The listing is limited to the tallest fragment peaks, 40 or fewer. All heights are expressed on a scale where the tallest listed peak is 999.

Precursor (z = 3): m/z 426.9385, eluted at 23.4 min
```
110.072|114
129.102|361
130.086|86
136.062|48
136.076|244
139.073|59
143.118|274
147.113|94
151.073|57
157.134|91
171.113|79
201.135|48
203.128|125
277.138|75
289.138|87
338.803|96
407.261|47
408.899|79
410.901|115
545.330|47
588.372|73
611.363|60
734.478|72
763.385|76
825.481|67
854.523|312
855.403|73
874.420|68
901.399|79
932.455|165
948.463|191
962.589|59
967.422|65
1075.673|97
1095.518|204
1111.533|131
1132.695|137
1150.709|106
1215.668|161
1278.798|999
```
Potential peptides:
1. ALRKHKDLLGK - fairly confident
Modifications: none; Formula: C57H103N19O14; Monoisotopic mass: 1277.7932 Da; Mass error: +0.4 ppm; Explained intensity: 41%; Bonds covered: 4 of 10; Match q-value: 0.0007; Protein match: Epithelial splicing regulatory protein 1 (ESRP1, Q6NXG1); Observed mass: 1277.794 Da; Order not shown by the fragments: A1-K6, D7-L8
Fragment matches:
y1+: 147.113
y5+: 545.330
b6+: 734.478
b8+: 962.589
b9+: 1075.673
b10+: 1132.695
y1-H2O+: 129.102
y1-NH3+: 130.086
b5-H2O+: 588.372
a2+: 157.134
precursor+: 1278.798
imm. H: 110.072

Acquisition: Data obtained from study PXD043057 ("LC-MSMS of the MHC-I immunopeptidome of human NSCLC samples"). The sample derives from Homo sapiens. Conditions of this sample: material: lung tumor tissue; clinical group: non-small cell lung carcinoma; extract: MHC class I immunoprecipitation (W6/32), eluted peptides. Protease treatment was omitted before the peptides were measured. MS used: orbitrap.